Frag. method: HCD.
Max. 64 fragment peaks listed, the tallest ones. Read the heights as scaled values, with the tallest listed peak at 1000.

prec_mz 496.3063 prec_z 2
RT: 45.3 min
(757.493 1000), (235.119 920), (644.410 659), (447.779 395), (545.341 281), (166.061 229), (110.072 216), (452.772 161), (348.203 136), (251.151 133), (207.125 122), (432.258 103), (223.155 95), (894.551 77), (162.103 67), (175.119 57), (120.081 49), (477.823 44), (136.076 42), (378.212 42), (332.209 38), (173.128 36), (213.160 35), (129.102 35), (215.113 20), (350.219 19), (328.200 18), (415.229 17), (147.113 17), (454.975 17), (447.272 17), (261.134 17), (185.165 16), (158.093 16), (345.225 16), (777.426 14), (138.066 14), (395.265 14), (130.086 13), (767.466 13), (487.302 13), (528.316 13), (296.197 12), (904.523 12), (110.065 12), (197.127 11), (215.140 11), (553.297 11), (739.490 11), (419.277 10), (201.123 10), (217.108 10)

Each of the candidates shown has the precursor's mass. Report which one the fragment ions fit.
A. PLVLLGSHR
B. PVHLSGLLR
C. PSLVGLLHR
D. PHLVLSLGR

D
Matches (b and y ions) = 3 for A, 6 for B, 3 for C and 11 for D.

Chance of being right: 99%
Fragment matches: 175.119: y1, 345.225: y3, 432.258: y4, 545.341: y5, 644.410: y6, 757.493: y7, 894.551: y8, 447.779: y8^2, 235.119: b2, 348.203: b3, 447.272: b4, 158.093: y1-17, 215.113: y2-17, 328.200: y3-17, 415.229: y4-17, 528.316: y5-17, 217.108: b2-18, 207.125: a2, 419.277: a4, 487.302: parent-18^2, 173.128: int LS-28, 185.165: int LV-28, 201.123: int LS, 213.160: int LV, 223.155: int HL-28, 251.151: int HL, 350.219: int HLV, 110.072: immonium H